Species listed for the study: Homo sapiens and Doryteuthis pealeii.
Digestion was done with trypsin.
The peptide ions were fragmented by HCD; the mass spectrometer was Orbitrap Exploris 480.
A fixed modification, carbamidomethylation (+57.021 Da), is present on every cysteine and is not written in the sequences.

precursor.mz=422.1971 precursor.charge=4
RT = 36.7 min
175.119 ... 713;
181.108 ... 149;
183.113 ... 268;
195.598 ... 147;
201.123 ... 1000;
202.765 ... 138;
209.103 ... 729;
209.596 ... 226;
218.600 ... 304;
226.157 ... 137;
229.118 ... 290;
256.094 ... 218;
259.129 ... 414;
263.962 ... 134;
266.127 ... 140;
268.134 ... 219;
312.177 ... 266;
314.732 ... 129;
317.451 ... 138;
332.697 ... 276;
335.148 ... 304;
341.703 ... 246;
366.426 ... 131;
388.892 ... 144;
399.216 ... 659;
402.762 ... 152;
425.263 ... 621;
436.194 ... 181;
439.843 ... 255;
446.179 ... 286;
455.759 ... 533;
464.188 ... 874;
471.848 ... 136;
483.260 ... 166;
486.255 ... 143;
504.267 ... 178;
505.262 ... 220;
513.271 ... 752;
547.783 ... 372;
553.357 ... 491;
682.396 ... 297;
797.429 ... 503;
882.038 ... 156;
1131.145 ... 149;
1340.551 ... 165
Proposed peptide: HAGS(ph)EVDLDEKLHR
Confidence in the match: very high, 99%
Lower-ranked matches: none close
Precursor mass error: +1.4 ppm
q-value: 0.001
Source protein: Anion exchange protein (A4K8Z5)
Observed mass: 1684.759 Da
Order taken from the database: H1-A2, S4-V6
Fragment ions: 175.119 is y1; 312.177 is y2; 425.263 is y3; 553.357 is y4; 682.396 is y5; 341.703 is y5(2+); 797.429 is y6; 399.216 is y6(2+); 455.759 is y7(2+); 513.271 is y8(2+); 209.103 is b2; 266.127 is b3; 332.697 is y5-H2O(2+); 504.267 is y8-H2O(2+); 335.148 is b4-H3PO4; 464.188 is b5-H3PO4; 181.108 is a2; 201.123 is internal EV-CO; 229.118 is internal EV; 486.255 is internal LDEK